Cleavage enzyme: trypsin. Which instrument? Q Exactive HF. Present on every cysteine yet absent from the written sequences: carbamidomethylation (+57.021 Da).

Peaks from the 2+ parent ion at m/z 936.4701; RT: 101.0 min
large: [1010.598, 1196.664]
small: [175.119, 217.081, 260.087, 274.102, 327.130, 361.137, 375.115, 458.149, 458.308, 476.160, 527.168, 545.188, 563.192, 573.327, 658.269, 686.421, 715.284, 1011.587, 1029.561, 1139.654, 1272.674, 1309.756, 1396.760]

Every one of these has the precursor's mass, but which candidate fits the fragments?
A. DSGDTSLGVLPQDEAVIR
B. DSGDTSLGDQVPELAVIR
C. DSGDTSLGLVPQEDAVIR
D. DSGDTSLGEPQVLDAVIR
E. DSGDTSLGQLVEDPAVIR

Which one? D, DSGDTSLGEPQVLDAVIR.

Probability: 99%
Peak labels: y1+ (175.119), y4+ (458.308), y5+ (573.327), y6+ (686.421), y9+ (1010.598), y10+ (1139.654), y11+ (1196.664), y12+ (1309.756), y13+ (1396.760), b3+ (260.087), b4+ (375.115), b5+ (476.160), b6+ (563.192), b5-H2O+ (458.149), b6-H2O+ (545.188), b7-H2O+ (658.269), b8-H2O+ (715.284), int. DT (217.081), int. GDT (274.102), int. SGDT (361.137)